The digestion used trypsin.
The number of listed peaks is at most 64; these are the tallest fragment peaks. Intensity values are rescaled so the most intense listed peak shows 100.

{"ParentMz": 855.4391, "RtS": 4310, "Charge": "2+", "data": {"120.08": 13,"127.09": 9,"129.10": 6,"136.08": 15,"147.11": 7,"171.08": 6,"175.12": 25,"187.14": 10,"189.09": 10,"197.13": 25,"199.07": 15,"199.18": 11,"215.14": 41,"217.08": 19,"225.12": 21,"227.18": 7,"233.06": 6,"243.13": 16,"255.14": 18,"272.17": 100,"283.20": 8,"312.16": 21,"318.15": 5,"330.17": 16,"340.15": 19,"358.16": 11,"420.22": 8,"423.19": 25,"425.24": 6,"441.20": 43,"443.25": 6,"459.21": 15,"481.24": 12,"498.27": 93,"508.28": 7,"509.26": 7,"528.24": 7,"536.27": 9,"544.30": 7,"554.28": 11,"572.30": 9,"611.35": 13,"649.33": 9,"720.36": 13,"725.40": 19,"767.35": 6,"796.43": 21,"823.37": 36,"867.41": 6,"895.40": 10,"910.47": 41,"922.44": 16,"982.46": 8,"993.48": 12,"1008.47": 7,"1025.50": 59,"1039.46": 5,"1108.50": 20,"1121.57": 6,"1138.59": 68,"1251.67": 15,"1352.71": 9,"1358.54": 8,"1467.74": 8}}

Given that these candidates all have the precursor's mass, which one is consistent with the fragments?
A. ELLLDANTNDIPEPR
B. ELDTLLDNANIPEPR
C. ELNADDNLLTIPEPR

Answer: B
Matches among the b and y ions: 6 for A, 16 for B and 6 for C.

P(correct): 99%
Explained peaks: y1 (175.12), internal-DT-CO (189.09), internal-DT-H2O (199.07), internal-LL-CO (199.18), a2 (215.14), internal-DT (217.08), b2-H2O (225.12), internal-LL (227.18), b2 (243.13), y2-NH3 (255.14), y2 (272.17), a3 (330.17), b3-H2O (340.15), b3 (358.16), b4-H2O (441.20), internal-LDTL (443.25), b4 (459.21), y4-NH3 (481.24), y4 (498.27), a5 (544.30), b5-H2O (554.28), b5 (572.30), y5 (611.35), y6 (725.40), y7 (796.43), y8 (910.47), y9-NH3 (1008.47), y9 (1025.50), y10-NH3 (1121.57), y10 (1138.59), y11 (1251.67), y12 (1352.71), y13 (1467.74)